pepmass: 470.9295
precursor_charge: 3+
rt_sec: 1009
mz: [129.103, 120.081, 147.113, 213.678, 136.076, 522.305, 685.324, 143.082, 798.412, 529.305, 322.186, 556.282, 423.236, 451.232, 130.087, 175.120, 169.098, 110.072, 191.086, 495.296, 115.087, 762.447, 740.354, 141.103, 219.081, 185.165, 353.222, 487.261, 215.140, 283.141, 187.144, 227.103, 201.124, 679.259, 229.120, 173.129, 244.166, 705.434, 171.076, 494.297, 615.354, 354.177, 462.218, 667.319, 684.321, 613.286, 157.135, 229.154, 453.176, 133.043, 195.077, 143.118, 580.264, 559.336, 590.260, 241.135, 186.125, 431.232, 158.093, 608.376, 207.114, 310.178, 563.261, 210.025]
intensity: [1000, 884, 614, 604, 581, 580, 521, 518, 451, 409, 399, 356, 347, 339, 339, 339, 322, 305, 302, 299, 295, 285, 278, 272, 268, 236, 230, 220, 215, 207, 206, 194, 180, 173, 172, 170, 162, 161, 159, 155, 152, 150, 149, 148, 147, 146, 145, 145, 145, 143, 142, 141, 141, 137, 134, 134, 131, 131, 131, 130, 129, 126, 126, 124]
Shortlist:
1. APANPPTGPLK[Carbamidomethyl]YK, 90%
Formula: C65H103N17O18
Mass error: -0.0 ppm
Intensity explained: 34%
Bonds covered: 9 of 12
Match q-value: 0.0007
Neutral mass: 1409.767 Da
Order not fixed by the main ion series: A1-P2, A3-N4, P6-T7
Fragment annotation: 147.113 -> y1, 310.178 -> y2, 495.296 -> y3, 608.376 -> y4, 705.434 -> y5, 353.222 -> y5^2, 762.447 -> y6, 529.305 -> y9^2, 169.098 -> b2, 354.177 -> b4, 451.232 -> b5, 129.103 -> y1-18, 130.087 -> y1-17, 141.103 -> a2, 423.236 -> a5, 283.141 -> internal PAN, 136.076 -> imm. Y

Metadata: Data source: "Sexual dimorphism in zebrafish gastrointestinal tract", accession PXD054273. Material from Danio rerio was analysed. Conditions of this sample: material: gastrointestinal tract. The protease used was trypsin. Spectra were recorded on Q Exactive HF using HCD fragmentation.